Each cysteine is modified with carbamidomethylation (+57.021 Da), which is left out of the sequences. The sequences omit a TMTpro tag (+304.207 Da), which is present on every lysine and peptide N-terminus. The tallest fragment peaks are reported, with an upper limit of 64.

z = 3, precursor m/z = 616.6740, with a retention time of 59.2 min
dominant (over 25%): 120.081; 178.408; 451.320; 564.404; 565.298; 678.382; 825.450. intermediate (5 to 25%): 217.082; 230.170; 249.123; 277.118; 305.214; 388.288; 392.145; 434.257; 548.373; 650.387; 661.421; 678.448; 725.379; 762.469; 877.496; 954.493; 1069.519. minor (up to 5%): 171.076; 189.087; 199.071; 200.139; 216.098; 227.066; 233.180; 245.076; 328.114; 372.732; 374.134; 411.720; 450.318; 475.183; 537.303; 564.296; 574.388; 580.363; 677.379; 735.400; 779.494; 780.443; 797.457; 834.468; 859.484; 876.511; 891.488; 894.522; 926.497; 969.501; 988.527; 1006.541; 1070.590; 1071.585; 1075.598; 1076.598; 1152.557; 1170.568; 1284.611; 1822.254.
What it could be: {"EMIFEDTNLK": "secure"}
Modifications: only the fixed ones
Molecular formula: C70[13C]14H136N14[15N]4O25S
Monoisotopic mass: 1846.9996 Da
Precursor error: +0.3 ppm
Explained intensity: 80%
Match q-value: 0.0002
Species: Homo sapiens
Precursor neutral mass: 1847.000 Da
Residues whose order the peaks leave open: none
Peak identities: 451.320 y1 | 564.404 y2 | 678.448 y3 | 779.494 y4 | 894.522 y5 | 434.257 b1 | 565.298 b2 | 678.382 b3 | 825.450 b4 | 954.493 b5 | 1069.519 b6 | 1170.568 b7 | 1284.611 b8 | 661.421 y3-NH3 | 762.469 y4-NH3 | 876.511 y5-H2O | 877.496 y5-NH3 | 1006.541 y6-NH3 | 1152.557 b7-H2O | 537.303 a2 | 650.387 a3 | 797.457 a4 | 926.497 a5 | 189.087 internal DT-CO | 199.071 internal DT-H2O | 216.098 internal TN | 217.082 internal DT | 227.066 internal ED-H2O | 245.076 internal ED | 249.123 internal FE-CO | 277.118 internal FE | 374.134 internal FED-H2O | 392.145 internal FED | 120.081 F immonium | 305.214 intact tag

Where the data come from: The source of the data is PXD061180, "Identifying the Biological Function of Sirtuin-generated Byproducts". Sample source (organism): Homo sapiens. Sample conditions: strain: HCT116; material: cell lysate; extract: soluble fraction after 48-58 °C heat gradient; multiplexed treatments: water control, O-acetyl-ADP-ribose, ADP-ribose, nicotinamide, NAD, AMP (1 mM each). Proteolysis: trypsin. MS instrument: Orbitrap Fusion Lumos | fragmentation: HCD.